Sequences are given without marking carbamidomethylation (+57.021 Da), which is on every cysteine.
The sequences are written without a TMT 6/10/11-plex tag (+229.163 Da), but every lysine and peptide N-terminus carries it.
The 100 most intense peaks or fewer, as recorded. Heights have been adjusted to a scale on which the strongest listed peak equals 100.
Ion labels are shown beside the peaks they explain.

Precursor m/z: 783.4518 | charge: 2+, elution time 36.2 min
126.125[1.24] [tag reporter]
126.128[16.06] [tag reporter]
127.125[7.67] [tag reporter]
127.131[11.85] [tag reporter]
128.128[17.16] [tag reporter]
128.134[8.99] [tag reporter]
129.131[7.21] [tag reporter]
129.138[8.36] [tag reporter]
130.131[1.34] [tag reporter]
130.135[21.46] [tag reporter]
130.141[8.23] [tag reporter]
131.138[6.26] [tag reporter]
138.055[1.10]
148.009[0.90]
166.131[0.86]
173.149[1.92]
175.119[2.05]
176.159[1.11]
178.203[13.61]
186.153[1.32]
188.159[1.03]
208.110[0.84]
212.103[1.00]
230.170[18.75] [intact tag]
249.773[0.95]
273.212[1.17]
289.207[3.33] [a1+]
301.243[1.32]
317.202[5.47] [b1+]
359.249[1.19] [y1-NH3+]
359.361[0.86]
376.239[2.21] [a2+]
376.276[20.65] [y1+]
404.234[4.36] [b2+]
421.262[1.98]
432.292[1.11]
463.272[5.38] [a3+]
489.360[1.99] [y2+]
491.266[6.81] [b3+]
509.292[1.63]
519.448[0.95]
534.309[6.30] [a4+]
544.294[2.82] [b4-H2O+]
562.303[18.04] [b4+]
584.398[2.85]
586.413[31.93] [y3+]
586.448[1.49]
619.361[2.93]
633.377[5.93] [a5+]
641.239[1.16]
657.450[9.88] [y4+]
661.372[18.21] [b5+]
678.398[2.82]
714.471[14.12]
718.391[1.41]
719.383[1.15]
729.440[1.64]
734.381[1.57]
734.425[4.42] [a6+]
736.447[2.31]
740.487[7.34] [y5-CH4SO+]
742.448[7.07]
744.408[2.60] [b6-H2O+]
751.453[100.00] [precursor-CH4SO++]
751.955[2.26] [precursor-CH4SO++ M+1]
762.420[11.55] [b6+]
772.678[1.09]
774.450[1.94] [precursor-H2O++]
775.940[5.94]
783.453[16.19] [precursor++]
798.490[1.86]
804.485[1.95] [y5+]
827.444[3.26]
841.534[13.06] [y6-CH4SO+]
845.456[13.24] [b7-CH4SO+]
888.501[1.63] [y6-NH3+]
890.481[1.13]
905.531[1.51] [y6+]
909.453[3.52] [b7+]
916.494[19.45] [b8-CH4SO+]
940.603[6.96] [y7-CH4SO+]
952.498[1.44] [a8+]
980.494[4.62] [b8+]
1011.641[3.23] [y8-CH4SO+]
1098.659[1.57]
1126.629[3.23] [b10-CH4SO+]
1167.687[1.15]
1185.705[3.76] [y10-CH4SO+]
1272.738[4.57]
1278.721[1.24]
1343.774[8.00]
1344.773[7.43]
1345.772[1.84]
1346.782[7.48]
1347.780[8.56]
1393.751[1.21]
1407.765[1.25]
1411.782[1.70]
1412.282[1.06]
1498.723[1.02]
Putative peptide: SSSAVTM[+15.9949]APIK
Assignment confidence: 0.99
Alternatives: none close
Mods: oxidation on M7; Elemental formula: C62[13C]8H122N14[15N]2O21S; Calculated mass: 1564.8900 Da; Matched intensity: 79%; Bond coverage: 10 of 10; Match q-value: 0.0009; Protein: Peroxiredoxin-5, mitochondrial (Prdx5, P99029); Protein positions: 43-53; Organism: Mus musculus; Precursor neutral mass: 1564.889 Da

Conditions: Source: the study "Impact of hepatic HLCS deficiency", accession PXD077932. The sample derives from Mus musculus. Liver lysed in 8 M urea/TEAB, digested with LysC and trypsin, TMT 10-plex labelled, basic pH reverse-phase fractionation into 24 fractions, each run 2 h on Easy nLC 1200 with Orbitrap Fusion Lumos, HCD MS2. The sample: run type: fraction series; material: liver; genotype: Hlcs floxed; time: 24 h fasted; tmt mix: eGFP-injected control and iCre-injected Hlcs liver knockout; fraction: 3. Digestion of the proteins employed trypsin. Fragmentation by HCD; spectra measured on Orbitrap Fusion Lumos.